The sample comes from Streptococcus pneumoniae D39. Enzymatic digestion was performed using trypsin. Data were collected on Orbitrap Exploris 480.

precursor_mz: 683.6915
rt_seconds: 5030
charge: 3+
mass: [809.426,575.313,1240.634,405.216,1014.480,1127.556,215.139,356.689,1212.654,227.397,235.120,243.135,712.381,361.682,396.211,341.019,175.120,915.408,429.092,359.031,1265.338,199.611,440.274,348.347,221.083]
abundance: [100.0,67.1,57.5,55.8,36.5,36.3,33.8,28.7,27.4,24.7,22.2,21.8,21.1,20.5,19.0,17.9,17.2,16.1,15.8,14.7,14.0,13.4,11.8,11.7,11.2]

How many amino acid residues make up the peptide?
It has 17 residues.

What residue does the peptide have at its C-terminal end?
Arginine, symbol R.

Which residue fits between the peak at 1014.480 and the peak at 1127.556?
The spacing comes out at 113.076. That corresponds to leucine or isoleucine (L/I), residue mass 113.084.

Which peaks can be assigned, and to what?
175.120 y1
405.216 y3
575.313 y5
712.381 y6
356.689 y6(2+)
809.426 y7
915.408 b7
1014.480 b8
1127.556 b9
1240.634 b10
396.211 y7-H2O(2+)
1212.654 a10
215.139 int LT
235.120 int PH
243.135 int EL

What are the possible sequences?
EELEEREVLLPHGLTER
Est. probability: 98%

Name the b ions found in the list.
b7, b8, b9 and b10.

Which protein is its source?
Catabolite control protein A (ccpA, A0A0H2ZQ65), residues 313 to 329.

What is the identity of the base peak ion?
m/z 809.426: y7, the last 7 residues (PHGLTER), charge 1+.

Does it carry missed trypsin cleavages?
It contains 1, located after R6.